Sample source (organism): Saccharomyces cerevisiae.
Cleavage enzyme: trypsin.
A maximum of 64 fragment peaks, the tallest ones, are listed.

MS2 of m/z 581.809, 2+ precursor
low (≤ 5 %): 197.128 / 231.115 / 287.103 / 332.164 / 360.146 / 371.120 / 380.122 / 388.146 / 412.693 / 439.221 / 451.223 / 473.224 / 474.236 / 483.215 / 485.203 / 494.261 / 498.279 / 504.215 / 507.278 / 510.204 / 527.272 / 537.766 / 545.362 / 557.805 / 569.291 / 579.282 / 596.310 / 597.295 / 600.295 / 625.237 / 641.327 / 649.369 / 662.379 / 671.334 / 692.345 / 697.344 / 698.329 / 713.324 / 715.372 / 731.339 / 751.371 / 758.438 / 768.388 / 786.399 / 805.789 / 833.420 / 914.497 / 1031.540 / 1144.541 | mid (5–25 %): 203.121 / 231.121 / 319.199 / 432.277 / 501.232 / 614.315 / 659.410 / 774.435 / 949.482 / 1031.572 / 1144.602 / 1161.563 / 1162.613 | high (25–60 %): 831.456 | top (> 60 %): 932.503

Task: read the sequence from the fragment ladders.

Precursor m/z 581.809 at 2+ works out to 1161.603 Da neutral mass.

Take water plus a proton (19.018) as the start and read the y series from the C-terminus:
y? 319.199: +300.181 = a gap, left open
y? 432.277: +113.078 = L/I
y? 545.362: +113.085 = L/I
y? 659.410: +114.048 = N
y? 774.435: +115.025 = D
y? 831.456: +57.021 = G
y? 932.503: +101.047 = T
y? 1031.572: +99.069 = V
Last y ion to MH+: 131.04 = M

The b series goes from the N-terminus, and its starting value is a proton (1.007):
b2 231.115: +230.108 = a gap that fits E + T, or M + V (order open)
b3 332.164: +101.049 = T
b5 504.215: +172.051 = a gap that fits D + G (order open)
b7 731.339: +227.124 = a gap that fits A + R, or L/I + N, or Q + V (order open)

Together the steps give MVTGDNLL<gap 300.181>, with each open stretch written as its mass. Each L may be isoleucine.

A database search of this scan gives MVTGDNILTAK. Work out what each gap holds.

TAK weighs 300.180, for the gap of 300.181.
Total: 1161.606 Da calculated, 1161.603 Da from the precursor.

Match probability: 0.99
Marked peaks: 203.121 a2; 231.115 b2; 319.199 y3; 332.164 b3; 388.146 internal TGDN; 432.277 y4; 504.215 b5; 507.278 y10-H2O 2+; 545.362 y5; 659.410 y6; 713.324 b7-H2O; 731.339 b7; 774.435 y7; 831.456 y8; 914.497 y9-H2O; 932.503 y9; 1031.572 y10; 1162.613 prec